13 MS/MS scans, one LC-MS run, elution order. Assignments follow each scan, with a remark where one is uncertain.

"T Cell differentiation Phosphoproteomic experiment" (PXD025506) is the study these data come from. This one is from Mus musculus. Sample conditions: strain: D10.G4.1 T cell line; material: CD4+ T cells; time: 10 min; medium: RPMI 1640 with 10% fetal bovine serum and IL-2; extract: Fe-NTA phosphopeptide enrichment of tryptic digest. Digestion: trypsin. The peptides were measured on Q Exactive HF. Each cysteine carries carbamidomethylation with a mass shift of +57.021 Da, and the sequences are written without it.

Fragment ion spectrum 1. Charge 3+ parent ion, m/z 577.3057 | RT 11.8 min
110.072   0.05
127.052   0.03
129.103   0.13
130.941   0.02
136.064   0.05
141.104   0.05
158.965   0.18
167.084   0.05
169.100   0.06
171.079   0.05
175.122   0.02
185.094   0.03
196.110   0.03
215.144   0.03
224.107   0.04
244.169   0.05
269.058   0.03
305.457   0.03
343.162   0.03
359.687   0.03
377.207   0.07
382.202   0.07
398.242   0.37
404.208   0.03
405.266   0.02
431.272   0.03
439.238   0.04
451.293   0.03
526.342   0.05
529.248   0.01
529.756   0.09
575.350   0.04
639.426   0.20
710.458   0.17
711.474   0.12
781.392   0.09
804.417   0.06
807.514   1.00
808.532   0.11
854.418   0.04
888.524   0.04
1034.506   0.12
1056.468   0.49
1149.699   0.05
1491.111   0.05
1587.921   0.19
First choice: TS[Phospho]PSKPSSAPALKPGPK (prob. 0.80) / T[Phospho]SPSKPSSAPALKPGPK (prob. 0.05)
Fragment matches, assuming the first: y8 807.514, y4 398.242, y6 639.426, y7 710.458, y1-H2O 129.103, int. AP 169.100, y2 244.169, int. AP-CO 141.104, y5 526.342, int. PS-H2O 167.084, b2-H3PO4 171.079, y12 2+ 575.350, b2 269.058, int. PS 185.094, int. PSSA 343.162, y9-NH3 2+ 431.272

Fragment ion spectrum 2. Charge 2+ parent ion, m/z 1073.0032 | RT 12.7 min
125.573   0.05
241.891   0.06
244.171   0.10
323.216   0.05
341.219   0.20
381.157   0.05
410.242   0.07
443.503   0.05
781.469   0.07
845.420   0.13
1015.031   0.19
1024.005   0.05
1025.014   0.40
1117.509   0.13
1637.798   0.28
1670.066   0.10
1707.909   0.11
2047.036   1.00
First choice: EAAADTSGREEPPTPKS[Phospho]PPK (prob. 0.45) / EAAADTSGREEPPT[Phospho]PKSPPK (prob. 0.05)
Fragment matches, assuming the first: b16 1637.798, y3 341.219, y4-H3PO4 410.242, prec-H3PO4 2+ 1024.005

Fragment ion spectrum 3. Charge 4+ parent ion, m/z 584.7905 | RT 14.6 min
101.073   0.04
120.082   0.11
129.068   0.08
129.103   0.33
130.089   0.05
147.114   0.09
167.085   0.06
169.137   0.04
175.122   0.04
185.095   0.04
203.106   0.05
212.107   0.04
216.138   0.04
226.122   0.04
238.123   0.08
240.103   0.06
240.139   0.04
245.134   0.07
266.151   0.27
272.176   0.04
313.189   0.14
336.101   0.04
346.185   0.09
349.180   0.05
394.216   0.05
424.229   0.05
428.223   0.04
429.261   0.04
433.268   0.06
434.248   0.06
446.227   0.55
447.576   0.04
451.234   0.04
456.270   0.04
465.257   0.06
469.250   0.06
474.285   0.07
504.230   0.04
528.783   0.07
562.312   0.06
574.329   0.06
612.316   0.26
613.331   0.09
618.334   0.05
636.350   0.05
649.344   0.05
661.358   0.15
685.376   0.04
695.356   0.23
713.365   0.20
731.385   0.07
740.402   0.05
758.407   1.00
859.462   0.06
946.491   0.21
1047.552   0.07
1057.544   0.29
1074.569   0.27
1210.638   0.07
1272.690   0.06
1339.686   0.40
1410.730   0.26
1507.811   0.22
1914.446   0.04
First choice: EQKPFTPAS[Phospho]PVQSTPSKPSDK (prob. 0.98)
Fragment matches: y7 758.407, y4 446.227, y13-H3PO4 1339.686, y1-H2O 129.103, y10-NH3 1057.544, y10 1074.569, y14-H3PO4 1410.730, b5-H2O 612.316, y15-H3PO4 1507.811, y9 946.491, b6-H2O 713.365, y6 661.358, int. PSK 313.189, imm F 120.082, y1 147.114, y10-H2O 2+ 528.783, b6 731.385, y8 859.462, b2-H2O 240.103, y5 574.329, b4-H2O 465.257, y7-H2O 740.402, y12 3+ 424.229, y3 349.180, y1-NH3 130.089, y4-H2O 428.223, int. SK 216.138, int. PAS[Phospho] 336.101, b3-NH3 2+ 185.095, imm Q 101.073

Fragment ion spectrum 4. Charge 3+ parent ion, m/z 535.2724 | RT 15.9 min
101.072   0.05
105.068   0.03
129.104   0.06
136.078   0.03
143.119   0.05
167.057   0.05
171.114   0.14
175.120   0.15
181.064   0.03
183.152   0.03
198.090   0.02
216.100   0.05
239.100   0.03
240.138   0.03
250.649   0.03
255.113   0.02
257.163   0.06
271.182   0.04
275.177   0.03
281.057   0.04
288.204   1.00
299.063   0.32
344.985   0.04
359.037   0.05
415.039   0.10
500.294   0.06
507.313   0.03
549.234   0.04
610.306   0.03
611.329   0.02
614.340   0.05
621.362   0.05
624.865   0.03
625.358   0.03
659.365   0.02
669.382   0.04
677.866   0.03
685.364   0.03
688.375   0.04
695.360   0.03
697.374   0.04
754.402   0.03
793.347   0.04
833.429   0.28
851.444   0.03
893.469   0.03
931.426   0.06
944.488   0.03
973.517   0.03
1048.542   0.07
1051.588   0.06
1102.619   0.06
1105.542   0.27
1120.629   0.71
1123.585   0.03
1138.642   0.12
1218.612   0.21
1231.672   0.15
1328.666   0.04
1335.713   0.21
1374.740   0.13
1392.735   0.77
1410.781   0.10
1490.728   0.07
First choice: LGSQPIRAS[Phospho]NPDLR (prob. 0.85)
Fragment matches: y2 288.204, y13-H3PO4 1392.735, y10-H3PO4 1120.629, y12-H3PO4 1335.713, y10 1218.612, y1 175.120, b2 171.114, y13 1490.728, a2 143.119, int. SQ 216.100, imm Q 101.072, y11-H2O 1328.666, y2-NH3 271.182, b3-H2O 240.138, y4 2+ 250.649, int. SQ-H2O 198.090

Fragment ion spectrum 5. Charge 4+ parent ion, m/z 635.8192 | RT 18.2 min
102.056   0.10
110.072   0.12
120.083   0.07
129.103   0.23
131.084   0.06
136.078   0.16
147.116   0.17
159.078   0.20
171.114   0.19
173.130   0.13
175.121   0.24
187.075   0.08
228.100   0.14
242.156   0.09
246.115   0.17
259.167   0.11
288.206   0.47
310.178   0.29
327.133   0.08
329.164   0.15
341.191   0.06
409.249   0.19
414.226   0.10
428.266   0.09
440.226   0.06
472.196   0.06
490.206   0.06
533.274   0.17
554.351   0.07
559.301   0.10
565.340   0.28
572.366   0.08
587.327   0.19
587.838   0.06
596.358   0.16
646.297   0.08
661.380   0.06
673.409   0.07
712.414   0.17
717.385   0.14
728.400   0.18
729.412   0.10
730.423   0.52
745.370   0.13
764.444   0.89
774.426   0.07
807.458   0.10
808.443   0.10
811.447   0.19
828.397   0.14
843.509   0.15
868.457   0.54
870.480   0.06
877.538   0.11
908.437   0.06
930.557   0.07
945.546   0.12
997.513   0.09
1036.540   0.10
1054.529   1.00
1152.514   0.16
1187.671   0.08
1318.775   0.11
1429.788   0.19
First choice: KS[Phospho]PTM[Oxidation]EQAVQTASAHLPAPAPVGR (prob. 0.45) / KSPT[Phospho]M[Oxidation]EQAVQTASAHLPAPAPVGR (prob. 0.05)
Fragment matches, assuming the first: y8 764.444, y1 175.121, y15-NH3 2+ 728.400, y6 596.358, imm H 110.072, y9 877.538, imm E 102.056, y4 428.266

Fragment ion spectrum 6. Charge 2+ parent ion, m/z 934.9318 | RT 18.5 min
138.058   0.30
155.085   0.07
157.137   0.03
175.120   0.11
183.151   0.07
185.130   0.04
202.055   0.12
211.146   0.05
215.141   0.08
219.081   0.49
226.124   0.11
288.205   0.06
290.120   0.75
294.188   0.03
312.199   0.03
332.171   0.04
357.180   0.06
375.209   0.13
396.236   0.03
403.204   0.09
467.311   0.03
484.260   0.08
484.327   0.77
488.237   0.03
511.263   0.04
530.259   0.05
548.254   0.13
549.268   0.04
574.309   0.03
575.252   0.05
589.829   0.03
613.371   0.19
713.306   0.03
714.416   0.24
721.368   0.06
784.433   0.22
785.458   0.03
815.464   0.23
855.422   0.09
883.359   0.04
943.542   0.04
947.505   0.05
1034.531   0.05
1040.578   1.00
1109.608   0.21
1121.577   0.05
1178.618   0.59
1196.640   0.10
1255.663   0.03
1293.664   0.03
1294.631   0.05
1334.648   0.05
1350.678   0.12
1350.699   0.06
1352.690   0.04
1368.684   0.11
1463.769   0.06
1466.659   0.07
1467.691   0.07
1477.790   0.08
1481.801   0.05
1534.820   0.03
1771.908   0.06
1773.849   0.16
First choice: AM[Oxidation]ALGDSS[Phospho]PQTTEPVLR (prob. 0.95)
Fragment matches: y9 1040.578, y4 484.327, b3 290.120, b2 219.081, y6 714.416, y7 815.464, y10-H3PO4 1109.608, y5 613.371, a4 375.209, y13-H3PO4 1368.684, y1 175.120, y11-H3PO4 1196.640, b4 403.204, y13 1466.659, int. ALGD 357.180, y2 288.205, b6 575.252, int. AL 185.130

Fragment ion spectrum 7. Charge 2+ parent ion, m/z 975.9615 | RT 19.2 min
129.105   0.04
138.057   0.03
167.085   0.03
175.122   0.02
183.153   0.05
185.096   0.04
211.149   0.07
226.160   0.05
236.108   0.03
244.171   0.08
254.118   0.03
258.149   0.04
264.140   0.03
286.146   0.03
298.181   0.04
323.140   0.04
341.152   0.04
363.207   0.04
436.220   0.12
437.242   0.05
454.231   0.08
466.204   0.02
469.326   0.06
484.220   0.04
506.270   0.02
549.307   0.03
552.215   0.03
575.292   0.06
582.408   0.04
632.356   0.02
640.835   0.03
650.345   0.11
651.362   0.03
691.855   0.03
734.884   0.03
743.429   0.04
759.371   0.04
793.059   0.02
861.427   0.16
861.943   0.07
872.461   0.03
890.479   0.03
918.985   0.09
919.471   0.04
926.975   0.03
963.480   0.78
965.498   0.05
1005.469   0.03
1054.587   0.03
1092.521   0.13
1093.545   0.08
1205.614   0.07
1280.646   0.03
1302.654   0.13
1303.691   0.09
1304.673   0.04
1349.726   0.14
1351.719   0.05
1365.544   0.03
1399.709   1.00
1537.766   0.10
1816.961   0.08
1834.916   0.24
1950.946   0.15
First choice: LPSSS[Phospho]PPLEPTDTSVTSR (prob. 0.85) / LPSS[Phospho]SPPLEPTDTSVTSR (prob. 0.10)
Fragment matches, assuming the first: y13 1399.709, y9 963.480, y12 1302.654, y10 1092.521, y6 650.345, b5-H3PO4 454.231, y11 1205.614, b2 211.149, int. PPLE 437.242, a2 183.153, b3 298.181, y3 363.207, b13-H3PO4 1304.673, y5 549.307, b5 552.215, y13-NH3 2+ 691.855, b9-H3PO4 890.479, prec-H3PO4 2+ 926.975, y14-H3PO4 2+ 734.884, y1 175.122

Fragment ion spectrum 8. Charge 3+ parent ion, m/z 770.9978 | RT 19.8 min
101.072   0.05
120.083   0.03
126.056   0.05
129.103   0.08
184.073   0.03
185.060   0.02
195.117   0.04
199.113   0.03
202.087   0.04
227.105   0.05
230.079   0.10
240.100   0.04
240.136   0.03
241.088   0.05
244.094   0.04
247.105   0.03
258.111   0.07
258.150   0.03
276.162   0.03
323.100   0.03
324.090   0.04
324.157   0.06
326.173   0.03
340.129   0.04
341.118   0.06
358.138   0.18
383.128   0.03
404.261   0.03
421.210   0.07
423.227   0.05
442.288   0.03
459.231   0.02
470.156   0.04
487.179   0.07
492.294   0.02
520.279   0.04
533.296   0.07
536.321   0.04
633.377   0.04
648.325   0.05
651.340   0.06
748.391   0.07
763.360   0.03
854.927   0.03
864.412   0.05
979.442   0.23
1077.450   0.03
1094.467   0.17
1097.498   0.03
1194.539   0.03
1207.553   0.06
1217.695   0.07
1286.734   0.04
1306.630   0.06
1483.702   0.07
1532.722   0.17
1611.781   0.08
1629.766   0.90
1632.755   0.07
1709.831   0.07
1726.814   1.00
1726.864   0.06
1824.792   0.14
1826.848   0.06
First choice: NDQEPPPEVLDFS[Phospho]DDEKEK (prob. 0.99)
Fragment matches: y15-H3PO4 1726.814, y14-H3PO4 1629.766, y8-H3PO4 979.442, b3 358.138, y13-H3PO4 1532.722, y9-H3PO4 1094.467, y15 1824.792, b2 230.079, y1-H2O 129.103, int. EPPP 421.210, int. QE 258.111, b4 487.179, y4 533.296, y11-H3PO4 1306.630, y10-H3PO4 1207.553, b3-NH3 341.118, int. EPP 324.157, int. PPEVLD 651.340, imm Q 101.072, y5 648.325, int. EP 227.105, int. PPEV 423.227, int. DQ 244.094, int. QE-H2O 240.100, int. PPPEV 520.279, b3-H2O 340.129, b4-NH3 470.156, a2 202.087, y2-H2O 258.150, int. PEV 326.173, y2 276.162, y6 763.360, imm F 120.083

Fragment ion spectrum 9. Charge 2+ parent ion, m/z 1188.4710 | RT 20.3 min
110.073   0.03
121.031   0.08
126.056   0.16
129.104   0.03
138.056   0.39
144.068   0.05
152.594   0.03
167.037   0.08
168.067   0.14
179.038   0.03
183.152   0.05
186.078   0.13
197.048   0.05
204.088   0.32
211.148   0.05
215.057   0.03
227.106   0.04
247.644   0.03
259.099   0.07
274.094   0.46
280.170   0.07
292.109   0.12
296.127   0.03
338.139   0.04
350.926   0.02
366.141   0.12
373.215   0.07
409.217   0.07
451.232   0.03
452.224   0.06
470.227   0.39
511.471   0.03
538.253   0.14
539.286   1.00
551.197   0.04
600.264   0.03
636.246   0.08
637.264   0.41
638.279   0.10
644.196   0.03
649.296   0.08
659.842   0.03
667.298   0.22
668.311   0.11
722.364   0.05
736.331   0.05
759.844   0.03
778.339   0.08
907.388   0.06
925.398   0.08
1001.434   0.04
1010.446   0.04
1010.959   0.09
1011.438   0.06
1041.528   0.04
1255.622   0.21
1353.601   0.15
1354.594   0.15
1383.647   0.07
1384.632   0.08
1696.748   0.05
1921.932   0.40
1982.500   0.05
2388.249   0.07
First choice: EEPLS[Phospho]EEEPCTSTAVPS[Phospho]PEK (prob. 0.80)
Fragment matches: y5-H3PO4 539.286, y5 637.264, b6-H3PO4 667.298, y12-H3PO4 1255.622, y12 iso1 1354.594, y12 1353.601, b5-H3PO4 538.253, y13-H3PO4 1384.632, y3 373.215, y6 736.331, b3-H2O 338.139, y18-H3PO4 2+ 1010.446

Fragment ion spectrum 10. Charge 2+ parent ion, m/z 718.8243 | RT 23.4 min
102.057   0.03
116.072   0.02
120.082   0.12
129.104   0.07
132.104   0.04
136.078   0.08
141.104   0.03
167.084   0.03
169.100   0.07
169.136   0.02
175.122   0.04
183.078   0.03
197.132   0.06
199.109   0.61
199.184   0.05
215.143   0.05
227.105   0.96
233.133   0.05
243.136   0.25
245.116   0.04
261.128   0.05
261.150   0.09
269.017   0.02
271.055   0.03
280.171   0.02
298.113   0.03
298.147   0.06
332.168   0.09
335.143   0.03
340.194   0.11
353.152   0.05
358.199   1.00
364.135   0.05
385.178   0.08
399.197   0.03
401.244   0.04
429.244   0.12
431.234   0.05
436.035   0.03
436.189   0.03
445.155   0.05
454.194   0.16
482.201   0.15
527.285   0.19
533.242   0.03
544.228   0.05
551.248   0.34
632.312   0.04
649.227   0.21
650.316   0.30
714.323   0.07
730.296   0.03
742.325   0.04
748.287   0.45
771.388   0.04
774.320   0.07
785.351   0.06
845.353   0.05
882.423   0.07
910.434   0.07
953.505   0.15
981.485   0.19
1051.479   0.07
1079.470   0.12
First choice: VPS[Phospho]PTGEPYAPEL (prob. 0.95) / VPSPT[Phospho]GEPYAPEL (prob. 0.05)
Fragment matches, assuming the first: y3 358.199, b7 748.287, b7-H3PO4 650.316, y2-H2O 243.136, int. PS[Phospho]PTGE 649.227, b10-H3PO4 981.485, y4 429.244, b10 1079.470, y3-H2O 340.194, y2 261.150, imm Y 136.078, int. PTGE 385.178, b9-H3PO4 910.434, b2 197.132, b5-H2O 544.228, b8 845.353, b3 364.135, y1 132.104, b7-H2O 730.296, imm E 102.057, a2 169.136

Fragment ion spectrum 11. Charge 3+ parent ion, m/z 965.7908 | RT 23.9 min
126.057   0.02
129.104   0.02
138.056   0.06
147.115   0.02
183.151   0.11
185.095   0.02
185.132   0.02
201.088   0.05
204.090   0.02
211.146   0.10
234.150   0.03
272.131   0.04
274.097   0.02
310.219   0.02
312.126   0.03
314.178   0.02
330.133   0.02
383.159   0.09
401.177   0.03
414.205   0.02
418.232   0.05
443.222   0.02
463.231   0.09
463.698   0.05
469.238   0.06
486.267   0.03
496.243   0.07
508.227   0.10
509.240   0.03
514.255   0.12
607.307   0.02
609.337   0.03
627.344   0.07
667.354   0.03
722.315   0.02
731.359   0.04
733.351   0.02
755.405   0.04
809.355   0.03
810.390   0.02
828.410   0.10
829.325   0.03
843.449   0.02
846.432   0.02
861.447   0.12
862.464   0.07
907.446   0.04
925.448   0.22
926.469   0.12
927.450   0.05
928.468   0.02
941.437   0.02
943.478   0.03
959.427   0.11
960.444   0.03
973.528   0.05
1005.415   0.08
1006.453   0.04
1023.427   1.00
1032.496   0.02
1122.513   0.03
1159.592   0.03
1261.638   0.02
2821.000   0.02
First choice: EAEALLQSM[Oxidation]GLTTDSPIVPPPM[Oxidation]S[Phospho]PSSK (prob. 0.90)
Fragment matches: y9 1023.427, y17 2+ 925.448, b5 514.255, int. PI-CO 183.151, int. PI 211.146, y8-H3PO4 828.410, y9-H3PO4 2+ 463.231, b4-H2O 383.159, y9-H2O 1005.415, b6 627.344, b5-H2O 496.243, y4 418.232, b2 201.088, y8 2+ 463.698, b7 755.405, y7-H3PO4 731.359, b4 401.177, y10 1122.513, y7 829.325, b3-H2O 312.126, b11 1159.592, b6-H2O 609.337, y2 234.150, b3 330.133, y1 147.115, int. AL 185.132, int. SP 185.095, y1-H2O 129.104, int. PIV 310.219

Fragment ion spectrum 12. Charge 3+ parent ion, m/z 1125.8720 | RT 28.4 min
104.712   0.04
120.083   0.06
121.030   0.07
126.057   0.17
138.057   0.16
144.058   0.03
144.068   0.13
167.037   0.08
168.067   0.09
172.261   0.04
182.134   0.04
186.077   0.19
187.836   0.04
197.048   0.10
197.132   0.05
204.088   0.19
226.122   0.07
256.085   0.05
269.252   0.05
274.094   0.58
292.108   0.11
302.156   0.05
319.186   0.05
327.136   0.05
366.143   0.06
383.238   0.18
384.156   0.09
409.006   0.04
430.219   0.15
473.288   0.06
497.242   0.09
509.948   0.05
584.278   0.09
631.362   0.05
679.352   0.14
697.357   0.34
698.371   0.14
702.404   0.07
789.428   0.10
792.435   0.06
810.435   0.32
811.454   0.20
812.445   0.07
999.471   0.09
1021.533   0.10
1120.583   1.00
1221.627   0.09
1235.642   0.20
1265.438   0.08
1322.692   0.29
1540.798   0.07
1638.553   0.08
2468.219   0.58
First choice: LGGS[Phospho]AESLIPGFQPTQGDAFTTPSFSAGTGLQR (prob. 0.55) / LGGSAES[Phospho]LIPGFQPTQGDAFTTPSFSAGTGLQR (prob. 0.35)
Fragment matches, assuming the first: y11 1120.583, y24 2468.219, b8-H3PO4 697.357, b9-H3PO4 810.435, y13 1322.692, y8 789.428, b7-H3PO4 584.278, y12 1221.627, b6-H3PO4 497.242, int. QP 226.122, y15 1540.798, y7 702.404, y4 473.288, imm F 120.083, y6 631.362, int. PGF 302.156

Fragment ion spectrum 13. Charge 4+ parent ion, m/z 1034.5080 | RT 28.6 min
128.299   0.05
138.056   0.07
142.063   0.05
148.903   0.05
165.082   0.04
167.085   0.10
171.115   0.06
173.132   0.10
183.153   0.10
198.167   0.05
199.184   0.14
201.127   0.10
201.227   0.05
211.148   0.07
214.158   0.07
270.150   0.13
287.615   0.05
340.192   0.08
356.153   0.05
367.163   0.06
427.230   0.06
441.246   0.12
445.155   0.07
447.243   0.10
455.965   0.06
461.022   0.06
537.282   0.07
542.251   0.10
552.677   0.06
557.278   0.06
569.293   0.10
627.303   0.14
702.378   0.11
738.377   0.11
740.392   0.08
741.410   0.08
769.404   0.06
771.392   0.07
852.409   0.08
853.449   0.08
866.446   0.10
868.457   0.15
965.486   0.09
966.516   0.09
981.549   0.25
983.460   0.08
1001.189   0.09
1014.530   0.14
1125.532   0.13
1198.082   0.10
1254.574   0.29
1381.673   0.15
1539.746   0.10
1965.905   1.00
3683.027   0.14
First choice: IIPTLEEGLQLPS[Phospho]PTATSQLPLESDAVECLNYQHYK (prob. 0.50) / IIPT[Phospho]LEEGLQLPSPTATSQLPLESDAVECLNYQHYK (prob. 0.05)
Fragment matches, assuming the first: y16 1965.905, y9 1254.574, int. PTLEEG 627.303, a2 199.184, int. PTA 270.150, y8 1125.532, y5 738.377, int. PLESD 542.251, y3 447.243, y20 2+ 1198.082, y7 965.486, int. PLE 340.192, y16 2+ 983.460, y6 852.409